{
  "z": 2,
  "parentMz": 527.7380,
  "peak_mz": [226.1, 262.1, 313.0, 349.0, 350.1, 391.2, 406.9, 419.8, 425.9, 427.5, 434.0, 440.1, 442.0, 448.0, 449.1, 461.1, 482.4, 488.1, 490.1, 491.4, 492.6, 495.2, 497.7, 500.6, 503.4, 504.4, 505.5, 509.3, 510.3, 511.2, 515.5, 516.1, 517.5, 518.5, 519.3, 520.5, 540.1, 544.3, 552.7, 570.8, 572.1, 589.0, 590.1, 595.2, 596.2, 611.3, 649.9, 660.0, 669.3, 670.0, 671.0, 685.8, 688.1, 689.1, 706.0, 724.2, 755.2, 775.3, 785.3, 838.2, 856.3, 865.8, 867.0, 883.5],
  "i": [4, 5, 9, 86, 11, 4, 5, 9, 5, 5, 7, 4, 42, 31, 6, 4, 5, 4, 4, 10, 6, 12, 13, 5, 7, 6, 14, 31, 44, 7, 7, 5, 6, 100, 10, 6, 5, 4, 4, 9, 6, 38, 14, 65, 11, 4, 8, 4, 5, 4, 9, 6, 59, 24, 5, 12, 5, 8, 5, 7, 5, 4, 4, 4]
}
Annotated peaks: 262.1 -> y_2+, 349.0 -> y_3+, 448.0 -> y_4+, 595.2 -> y_5+, 724.2 -> y_6+, 838.2 -> y_7+, 419.8 -> y_7++, 313.0 -> b_3-H2O+, 442.0 -> b_4-H2O+, 589.0 -> b_5-H2O+, 688.1 -> b_6-H2O+, 775.3 -> b_7-H2O+, 518.5 -> precursor-H2O++, 350.1 -> y_3+ M+1, 449.1 -> y_4+ M+1, 596.2 -> y_5+ M+1, 689.1 -> b_6-H2O+ M+1
Match: ESNEFVSDK - 0.99
PTMs: none; Molecular formula: C44H67N11O19; Calculated monoisotopic mass: 1053.4615 Da; Share of listed intensity explained: 60%; Cleavages seen: 6 of 8; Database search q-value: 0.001; Taxon: Ceratopteris richardii; Observed mass: 1053.461 Da

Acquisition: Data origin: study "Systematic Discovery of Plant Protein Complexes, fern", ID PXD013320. Species: Ceratopteris richardii. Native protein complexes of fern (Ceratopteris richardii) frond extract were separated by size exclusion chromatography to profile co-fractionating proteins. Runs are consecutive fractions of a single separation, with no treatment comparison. Experimental condition: run type: fraction series; material: frond extract; extract: native extract, size exclusion chromatography. Protease used: trypsin. The measurements were made on Orbitrap Fusion. The fragment scans are low resolution (about ±0.5 m/z).